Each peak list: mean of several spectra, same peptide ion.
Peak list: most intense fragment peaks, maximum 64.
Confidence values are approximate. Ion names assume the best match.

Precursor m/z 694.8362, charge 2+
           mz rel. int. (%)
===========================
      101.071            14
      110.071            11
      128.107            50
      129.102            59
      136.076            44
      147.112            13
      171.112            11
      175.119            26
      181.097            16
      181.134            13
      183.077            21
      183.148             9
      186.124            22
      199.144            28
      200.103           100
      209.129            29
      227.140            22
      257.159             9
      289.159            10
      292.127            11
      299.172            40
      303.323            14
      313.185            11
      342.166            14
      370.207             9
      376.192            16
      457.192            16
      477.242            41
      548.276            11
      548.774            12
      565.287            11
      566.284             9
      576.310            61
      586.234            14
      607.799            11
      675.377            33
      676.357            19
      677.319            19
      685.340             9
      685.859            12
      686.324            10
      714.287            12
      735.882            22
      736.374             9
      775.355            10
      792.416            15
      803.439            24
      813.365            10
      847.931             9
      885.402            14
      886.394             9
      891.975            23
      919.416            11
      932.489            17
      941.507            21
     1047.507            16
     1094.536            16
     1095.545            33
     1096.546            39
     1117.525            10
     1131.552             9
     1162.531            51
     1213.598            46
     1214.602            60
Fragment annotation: y1 = 175.119, y3 = 289.159, y4 = 376.192, y5 = 477.242, y6 = 576.310, y7 = 675.377, y8 = 803.439, y9 = 932.489, y10 = 1047.507, y11 = 1162.531, b2 = 227.140, b3 = 342.166, b4 = 457.192, b5 = 586.234, b6 = 714.287, b7 = 813.365, b2-18 = 209.129, a1 = 128.107, a2 = 199.144, precursor-17^2+ = 686.324, immonium Q = 101.071
Hits:
1. (+42.01)-LADDEQVVTSGGR [0.99]
Modified residues: acetylation on the N-terminus | Calculated monoisotopic mass: 1387.6579 Da | Residues the ladder does not order: L1-A2

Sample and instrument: The sample was taken from Escherichia coli. Note that fragmentation was by HCD.